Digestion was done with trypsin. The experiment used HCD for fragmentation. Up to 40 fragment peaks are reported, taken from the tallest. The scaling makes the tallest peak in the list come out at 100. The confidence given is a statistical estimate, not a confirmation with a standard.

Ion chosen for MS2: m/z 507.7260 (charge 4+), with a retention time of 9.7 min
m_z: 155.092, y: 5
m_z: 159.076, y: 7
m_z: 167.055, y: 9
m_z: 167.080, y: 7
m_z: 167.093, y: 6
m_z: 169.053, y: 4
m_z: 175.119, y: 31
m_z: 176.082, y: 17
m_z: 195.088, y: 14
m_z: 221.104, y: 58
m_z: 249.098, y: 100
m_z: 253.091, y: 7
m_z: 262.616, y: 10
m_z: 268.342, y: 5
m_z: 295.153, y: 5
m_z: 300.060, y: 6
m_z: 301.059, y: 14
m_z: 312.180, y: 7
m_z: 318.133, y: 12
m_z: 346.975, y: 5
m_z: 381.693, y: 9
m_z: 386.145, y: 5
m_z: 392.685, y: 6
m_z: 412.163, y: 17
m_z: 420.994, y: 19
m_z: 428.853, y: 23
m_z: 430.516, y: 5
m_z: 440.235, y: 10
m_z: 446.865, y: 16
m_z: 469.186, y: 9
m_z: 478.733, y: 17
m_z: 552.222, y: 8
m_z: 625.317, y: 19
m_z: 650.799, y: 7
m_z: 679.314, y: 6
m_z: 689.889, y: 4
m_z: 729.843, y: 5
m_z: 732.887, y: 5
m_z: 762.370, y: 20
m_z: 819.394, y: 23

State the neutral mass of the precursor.
Computed: 2026.875 Da. Method: (m/z − 1.00728) × 4.

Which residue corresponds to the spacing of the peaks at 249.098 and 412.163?
A residue mass of 163.063, that of tyrosine (Y), matches the observed gap of 163.065.

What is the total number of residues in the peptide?
19 residues long.

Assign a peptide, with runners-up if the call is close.
[-17.0265]-QHYGTTGGATDHGHGQQHR (confidence 99%)

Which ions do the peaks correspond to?
175.119	y1
312.180	y2
440.235	y3
625.317	y5
762.370	y6
381.693	y6^2+
819.394	y7
478.733	y8^2+
650.799	y12^2+
679.314	y13^2+
729.843	y14^2+
249.098	b2
412.163	b3
469.186	b4
295.153	y2-17
552.222	b5-18
221.104	a2
159.076	int. GT
167.093	int. HG-28
195.088	int. HG

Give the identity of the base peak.
m/z 249.098, ion b2, the first 2 residues (QH), charge 1+.

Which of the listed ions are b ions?
b2, b3 and b4.

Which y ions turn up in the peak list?
y1, y2, y3, y5, y6, y7, y8, y12, y13 and y14.

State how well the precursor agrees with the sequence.
Computed m/z 507.7258, giving +0.3 ppm error.